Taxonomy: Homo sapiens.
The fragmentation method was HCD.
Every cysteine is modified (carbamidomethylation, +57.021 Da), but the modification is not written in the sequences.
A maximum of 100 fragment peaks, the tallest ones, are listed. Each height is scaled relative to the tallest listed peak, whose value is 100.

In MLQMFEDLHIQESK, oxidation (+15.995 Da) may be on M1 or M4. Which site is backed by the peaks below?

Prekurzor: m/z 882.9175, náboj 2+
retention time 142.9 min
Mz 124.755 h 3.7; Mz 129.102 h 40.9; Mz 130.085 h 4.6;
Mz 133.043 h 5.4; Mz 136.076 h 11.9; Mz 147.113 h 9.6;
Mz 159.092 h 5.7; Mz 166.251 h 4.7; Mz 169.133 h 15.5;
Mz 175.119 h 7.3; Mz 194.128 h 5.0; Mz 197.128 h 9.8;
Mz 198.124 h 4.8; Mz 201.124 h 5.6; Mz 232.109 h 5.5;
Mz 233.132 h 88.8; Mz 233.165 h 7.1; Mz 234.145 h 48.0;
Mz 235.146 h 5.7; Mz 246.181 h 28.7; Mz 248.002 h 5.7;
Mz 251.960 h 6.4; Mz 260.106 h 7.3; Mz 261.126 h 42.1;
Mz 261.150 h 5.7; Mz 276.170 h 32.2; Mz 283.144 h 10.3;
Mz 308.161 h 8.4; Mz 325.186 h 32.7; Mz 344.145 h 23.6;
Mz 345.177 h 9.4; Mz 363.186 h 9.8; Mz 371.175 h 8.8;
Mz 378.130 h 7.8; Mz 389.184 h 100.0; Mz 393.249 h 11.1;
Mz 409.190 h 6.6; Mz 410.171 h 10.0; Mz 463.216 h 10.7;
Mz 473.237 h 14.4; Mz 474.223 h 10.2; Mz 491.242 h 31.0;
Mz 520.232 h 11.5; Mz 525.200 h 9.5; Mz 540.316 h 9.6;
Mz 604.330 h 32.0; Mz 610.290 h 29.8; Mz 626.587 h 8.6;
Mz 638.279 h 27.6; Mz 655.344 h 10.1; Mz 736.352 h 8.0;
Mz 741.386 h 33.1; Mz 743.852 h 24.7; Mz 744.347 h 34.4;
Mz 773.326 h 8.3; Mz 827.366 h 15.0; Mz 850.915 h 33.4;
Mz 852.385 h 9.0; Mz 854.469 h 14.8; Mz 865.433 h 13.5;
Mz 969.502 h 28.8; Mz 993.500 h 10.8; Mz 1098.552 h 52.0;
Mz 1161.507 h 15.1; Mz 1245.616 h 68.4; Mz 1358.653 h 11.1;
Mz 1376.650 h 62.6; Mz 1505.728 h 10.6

Site = M1; peptide = M(+15.99)LQMFEDLHIQESK. Ion(s) b(2) at 261.126, b(3) at 389.184 and y(11) at 1376.650: match for M1, no match for M4.

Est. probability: 0.99
Fragment ions: y(1) at 147.113; y(2) at 234.145; y(3) at 363.186; y(4) at 491.242; y(5) at 604.330; y(6) at 741.386; y(7) at 854.469; y(8) at 969.502; y(9) at 1098.552; y(10) at 1245.616; y(11) at 1376.650; b(2) at 261.126; b(3) at 389.184; b(4) at 520.232; b(9) at 1161.507; y(1)-H2O at 129.102; y(1)-NH3 at 130.085; y(3)-H2O at 345.177; y(4)-H2O at 473.237; y(4)-NH3 at 474.223; y(11)-H2O at 1358.653; y(12)-H2O(2+) at 743.852; y(12)-NH3(2+) at 744.347; b(2)-CH4SO at 197.128; b(3)-CH4SO at 325.186; b(3)-H2O at 371.175; a(2) at 233.132; prec-CH4SO(2+) at 850.915; internal QM-CO at 232.109; internal QM at 260.106